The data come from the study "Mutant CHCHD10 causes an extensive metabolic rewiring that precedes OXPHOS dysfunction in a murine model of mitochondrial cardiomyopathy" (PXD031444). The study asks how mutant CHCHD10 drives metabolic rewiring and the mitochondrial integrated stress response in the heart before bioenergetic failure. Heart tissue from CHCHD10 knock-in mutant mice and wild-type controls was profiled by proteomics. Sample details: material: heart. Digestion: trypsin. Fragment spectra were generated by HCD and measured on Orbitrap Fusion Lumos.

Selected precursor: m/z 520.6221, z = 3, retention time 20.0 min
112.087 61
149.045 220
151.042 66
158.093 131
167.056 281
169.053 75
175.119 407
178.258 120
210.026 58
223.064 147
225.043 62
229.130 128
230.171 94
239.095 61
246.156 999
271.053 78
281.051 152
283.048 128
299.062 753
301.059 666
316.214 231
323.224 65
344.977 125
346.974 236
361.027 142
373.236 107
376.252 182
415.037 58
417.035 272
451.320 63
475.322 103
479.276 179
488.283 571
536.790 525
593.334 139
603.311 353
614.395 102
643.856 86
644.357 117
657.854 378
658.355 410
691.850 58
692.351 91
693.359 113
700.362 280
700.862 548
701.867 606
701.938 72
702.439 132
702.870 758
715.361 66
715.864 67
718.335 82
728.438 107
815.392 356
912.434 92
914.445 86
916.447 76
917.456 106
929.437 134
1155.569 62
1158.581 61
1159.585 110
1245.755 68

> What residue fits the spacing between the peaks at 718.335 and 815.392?
The gap is 97.057, which matches proline (P), residue mass 97.053.

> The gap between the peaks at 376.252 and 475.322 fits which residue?
For a gap of 99.070, the match is valine (V), with residue mass 99.068.

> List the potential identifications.
[+304.2071]-AVRNPDDLEAR
Probability correct: 0.99

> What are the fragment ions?
mz,ion
175.119,y1
246.156,y2
488.283,y4
603.311,y5
718.335,y6
815.392,y7
929.437,y8
376.252,b1
475.322,b2
316.214,b3²⁺
373.236,b4²⁺
479.276,b6²⁺
536.790,b7²⁺
593.334,b8²⁺
657.854,b9²⁺
158.093,y1-NH3
229.130,y2-NH3
614.395,b3-NH3
728.438,b4-NH3
112.087,imm(R-NH3)
658.355,b9²⁺ M+1

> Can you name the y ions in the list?
y1, y2, y4, y5, y6, y7 and y8.

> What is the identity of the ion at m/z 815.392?
For m/z 815.392, the assignment is y7: the last 7 residues (PDDLEAR), charge 1+.

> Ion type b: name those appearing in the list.
b1, b2, b3, b4, b6, b7, b8 and b9.

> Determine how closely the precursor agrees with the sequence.
The m/z should be 520.6202 in theory, so the error is +3.6 ppm.